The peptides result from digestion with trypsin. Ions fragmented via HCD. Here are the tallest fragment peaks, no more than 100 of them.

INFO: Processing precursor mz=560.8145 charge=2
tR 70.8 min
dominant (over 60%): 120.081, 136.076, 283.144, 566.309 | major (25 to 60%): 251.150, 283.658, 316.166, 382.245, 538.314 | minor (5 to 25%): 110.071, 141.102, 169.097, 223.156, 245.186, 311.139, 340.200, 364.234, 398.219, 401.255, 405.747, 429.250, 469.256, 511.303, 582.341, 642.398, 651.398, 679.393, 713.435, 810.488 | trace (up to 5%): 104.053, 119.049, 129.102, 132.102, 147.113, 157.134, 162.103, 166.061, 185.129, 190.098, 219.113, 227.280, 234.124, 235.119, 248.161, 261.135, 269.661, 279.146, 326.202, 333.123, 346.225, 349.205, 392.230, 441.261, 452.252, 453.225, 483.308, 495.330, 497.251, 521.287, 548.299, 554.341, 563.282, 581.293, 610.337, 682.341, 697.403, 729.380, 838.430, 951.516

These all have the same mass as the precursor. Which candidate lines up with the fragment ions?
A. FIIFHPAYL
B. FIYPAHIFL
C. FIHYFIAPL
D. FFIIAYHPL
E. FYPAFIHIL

E fits best. Totals of matched b and y ions: 1 for A, 4 for B, 2 for C, 1 for D and 9 for E.

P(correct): 99%
Assigned peaks: 132.102 = y1+, 245.186 = y2+, 382.245 = y3+, 495.330 = y4+, 642.398 = y5+, 713.435 = y6+, 810.488 = y7+, 405.747 = y7++, 311.139 = b2+, 364.234 = y3-H2O+, 283.144 = a2+, 141.102 = int. PA-CO, 169.097 = int. PA, 219.113 = int. AF, 223.156 = int. IH-CO, 251.150 = int. IH, 316.166 = int. PAF, 398.219 = int. FIH, 429.250 = int. PAFI, 469.256 = int. AFIH, 511.303 = int. FIHI, 566.309 = int. PAFIH, 679.393 = int. PAFIHI, 110.071 = immonium H, 120.081 = immonium F, 136.076 = immonium Y